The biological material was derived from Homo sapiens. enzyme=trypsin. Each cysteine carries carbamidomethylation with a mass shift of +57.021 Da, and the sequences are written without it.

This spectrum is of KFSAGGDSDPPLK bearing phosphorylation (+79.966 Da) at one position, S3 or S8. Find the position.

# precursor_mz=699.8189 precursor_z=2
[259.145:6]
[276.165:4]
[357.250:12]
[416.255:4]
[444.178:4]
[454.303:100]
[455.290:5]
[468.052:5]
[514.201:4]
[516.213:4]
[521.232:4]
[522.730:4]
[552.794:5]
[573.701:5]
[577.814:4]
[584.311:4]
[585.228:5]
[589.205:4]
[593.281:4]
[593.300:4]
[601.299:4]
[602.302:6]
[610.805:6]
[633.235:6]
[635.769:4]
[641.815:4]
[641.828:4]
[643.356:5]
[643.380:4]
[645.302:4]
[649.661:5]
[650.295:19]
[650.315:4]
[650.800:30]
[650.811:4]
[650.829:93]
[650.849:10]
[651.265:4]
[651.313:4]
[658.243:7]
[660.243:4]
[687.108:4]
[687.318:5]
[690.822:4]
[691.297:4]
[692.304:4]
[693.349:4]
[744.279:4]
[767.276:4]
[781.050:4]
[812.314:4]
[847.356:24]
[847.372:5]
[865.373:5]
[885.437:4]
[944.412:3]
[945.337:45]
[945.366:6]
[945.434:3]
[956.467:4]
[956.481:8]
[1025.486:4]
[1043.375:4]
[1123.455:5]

Agreement with b4 at 514.201, y9 at 885.437 and y10 at 956.467 is found for S3 but not for S8. The modified site is S3, giving KFS[Phospho]AGGDSDPPLK.

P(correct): 99%
Interpreted peaks:
mz,ion
259.15,b2-17
357.25,y3
454.30,y4
514.20,b4
521.23,b11-98^2+
635.77,y12^2+
645.30,b7-98
650.83,precursor-98^2+
690.82,precursor-18^2+
691.30,precursor-17^2+
812.31,b8-18
847.36,b9-98
885.44,y9
944.41,b10-98
945.34,b9
956.47,y10
1025.49,y11-98
1123.46,y11